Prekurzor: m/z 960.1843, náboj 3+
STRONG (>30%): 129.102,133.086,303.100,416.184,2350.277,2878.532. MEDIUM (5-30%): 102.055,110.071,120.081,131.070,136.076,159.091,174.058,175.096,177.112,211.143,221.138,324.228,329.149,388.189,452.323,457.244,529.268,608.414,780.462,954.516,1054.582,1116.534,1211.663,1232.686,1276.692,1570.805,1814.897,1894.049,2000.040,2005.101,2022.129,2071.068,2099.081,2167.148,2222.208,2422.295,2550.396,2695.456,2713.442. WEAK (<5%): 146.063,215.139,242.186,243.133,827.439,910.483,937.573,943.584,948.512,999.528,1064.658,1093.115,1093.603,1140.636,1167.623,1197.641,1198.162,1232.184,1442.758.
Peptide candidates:
1) (ac)-MELIQDTSRPPLEYVKGVPLIKYF - firm, 99%
PTMs: acetylation on the N-terminus
Calculated mass: 2877.5350 Da
Error: -1.4 ppm
Ions assigned:
- 102.055: immonium E
- 120.081: immonium F
- 136.076: immonium Y
- 146.063: a1
- 174.058: b1
- 211.143: internal PL
- 215.139: internal EL-CO
- 242.186: internal IK
- 243.133: internal EL
- 303.100: b2
- 324.228: internal PLI
- 329.149: y2
- 388.189: a3
- 416.184: b3
- 452.323: internal PLIK
- 457.244: y3
- 529.268: b4
- 780.462: y6
- 954.516: precursor-NH3(3+)
- 1064.658: y9
- 1116.534: b9
- 1211.663: b21(2+)
- 1232.184: y21(2+)
- 1232.686: y21(2+) M+1
- 1814.897: b15
- 2099.081: b18
- 2222.208: y19
- 2350.277: y20
- 2422.295: b21
- 2550.396: b22
- 2695.456: b23-H2O
- 2713.442: b23
- 2878.532: precursor

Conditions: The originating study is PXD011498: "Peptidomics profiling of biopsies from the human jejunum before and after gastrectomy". Species sampled: Homo sapiens. The study asks whether the peptide hormone content of the human jejunum changes after total gastrectomy, which could explain the raised plasma GLP-1 and PYY seen after surgery. Jejunal biopsies taken at surgery were compared with endoscopic biopsies from the same site after surgery, using intact-peptide LC-MS/MS. Recorded for this sample: material: jejunum biopsy tissue; extract: peptides, guanidine HCl homogenate, acetonitrile precipitation, HLB solid phase extraction, reduced and alkylated. Digestion: none; peptides measured without protease treatment. Mass spectrometer: Q Exactive.